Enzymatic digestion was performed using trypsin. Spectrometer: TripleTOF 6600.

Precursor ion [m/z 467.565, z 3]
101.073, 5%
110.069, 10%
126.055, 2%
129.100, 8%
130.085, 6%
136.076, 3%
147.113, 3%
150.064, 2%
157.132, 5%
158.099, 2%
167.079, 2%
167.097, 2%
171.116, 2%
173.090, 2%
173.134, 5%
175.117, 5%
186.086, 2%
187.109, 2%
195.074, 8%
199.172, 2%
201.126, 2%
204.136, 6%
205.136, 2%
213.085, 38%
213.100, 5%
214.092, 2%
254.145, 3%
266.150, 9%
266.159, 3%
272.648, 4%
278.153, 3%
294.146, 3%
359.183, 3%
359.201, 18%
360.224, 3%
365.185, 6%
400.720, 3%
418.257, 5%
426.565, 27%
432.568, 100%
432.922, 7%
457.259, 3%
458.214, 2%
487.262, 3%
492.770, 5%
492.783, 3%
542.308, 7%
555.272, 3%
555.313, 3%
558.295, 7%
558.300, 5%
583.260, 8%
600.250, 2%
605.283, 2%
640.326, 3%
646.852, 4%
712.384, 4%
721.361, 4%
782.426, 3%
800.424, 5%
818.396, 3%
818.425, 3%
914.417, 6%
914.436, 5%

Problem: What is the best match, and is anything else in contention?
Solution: GAAHM[Oxidation]VPYAQPSR (98%)

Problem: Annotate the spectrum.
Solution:
- a2, 101.073
- imm. H, 110.069
- imm. Y, 136.076
- y1, 175.117
- y3, 359.201
- y4, 487.262
- a6, 555.272
- y5, 558.300
- b6, 583.260
- b12-NH3^2, 605.283
- y6, 721.361
- y7, 818.425
- b9, 914.417

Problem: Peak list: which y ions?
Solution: y1, y3, y4, y5, y6 and y7.

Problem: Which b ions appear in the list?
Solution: b6 and b9.

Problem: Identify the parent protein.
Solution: Carboxypeptidase (VitviT2T_027985, A0ABY9DS94), residues 431 to 443 (shared; other genes: 2).

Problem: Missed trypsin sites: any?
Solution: None.